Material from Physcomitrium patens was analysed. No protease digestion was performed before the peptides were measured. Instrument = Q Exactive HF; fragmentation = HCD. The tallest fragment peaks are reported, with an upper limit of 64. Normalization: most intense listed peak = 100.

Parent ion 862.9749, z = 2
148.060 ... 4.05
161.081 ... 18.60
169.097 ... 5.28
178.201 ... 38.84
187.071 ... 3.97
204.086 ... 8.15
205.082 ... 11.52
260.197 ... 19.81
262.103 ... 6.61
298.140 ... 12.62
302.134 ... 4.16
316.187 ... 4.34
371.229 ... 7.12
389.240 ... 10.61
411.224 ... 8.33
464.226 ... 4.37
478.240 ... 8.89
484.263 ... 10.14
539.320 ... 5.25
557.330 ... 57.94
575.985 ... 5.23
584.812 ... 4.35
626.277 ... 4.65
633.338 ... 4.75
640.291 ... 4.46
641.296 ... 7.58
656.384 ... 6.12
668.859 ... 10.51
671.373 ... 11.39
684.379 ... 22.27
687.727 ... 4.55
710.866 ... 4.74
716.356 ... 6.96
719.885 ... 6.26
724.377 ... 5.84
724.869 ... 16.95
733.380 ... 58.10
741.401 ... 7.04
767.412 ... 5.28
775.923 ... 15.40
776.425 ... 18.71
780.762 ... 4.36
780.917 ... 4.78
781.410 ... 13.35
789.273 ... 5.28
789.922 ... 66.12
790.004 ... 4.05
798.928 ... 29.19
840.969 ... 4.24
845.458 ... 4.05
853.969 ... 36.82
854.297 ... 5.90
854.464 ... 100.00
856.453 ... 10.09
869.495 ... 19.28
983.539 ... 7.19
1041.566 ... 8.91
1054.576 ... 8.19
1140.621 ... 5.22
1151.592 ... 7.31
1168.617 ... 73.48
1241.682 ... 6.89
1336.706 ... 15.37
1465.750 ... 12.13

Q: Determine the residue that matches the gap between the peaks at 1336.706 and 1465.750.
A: Difference 129.044, in line with glutamate (E) (residue mass 129.043).

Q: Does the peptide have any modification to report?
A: No modifications to list.

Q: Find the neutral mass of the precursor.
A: 1723.935 Da [(m/z − 1.00728) × 2].

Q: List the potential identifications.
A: VNNRSIGKNANPAELK - confident

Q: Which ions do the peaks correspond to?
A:
int(PA): 169.10
y_2: 260.20
int(PAE): 298.14
y_3-H2O: 371.23
y_3: 389.24
int(PAEL): 411.22
b_4: 484.26
y_5-H2O: 539.32
y_5: 557.33
b_11++: 584.81
b_12++: 633.34
a_6: 656.38
b_13++: 668.86
y_6: 671.37
b_6: 684.38
b_7-NH3: 724.38
b_14-NH3++: 724.87
b_14++: 733.38
b_7: 741.40
b_15-H2O++: 780.92
b_15-NH3++: 781.41
b_15++: 789.92
p-H2O++: 853.97
p-NH3++: 854.46
y_8: 856.45
b_8: 869.50
b_9: 983.54
y_10: 1041.57
b_10: 1054.58
a_11: 1140.62
b_11-NH3: 1151.59
b_11: 1168.62
y_12: 1241.68
b_13: 1336.71
b_14: 1465.75

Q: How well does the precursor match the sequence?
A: The theoretical m/z is 862.9737, which gives an error of +1.3 ppm.

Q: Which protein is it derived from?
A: Photosystem I reaction center subunit II, chloroplastic (LOC112290159, A0A2K1JKF2), residues 193 to 208; number of other genes with the same peptide: 2.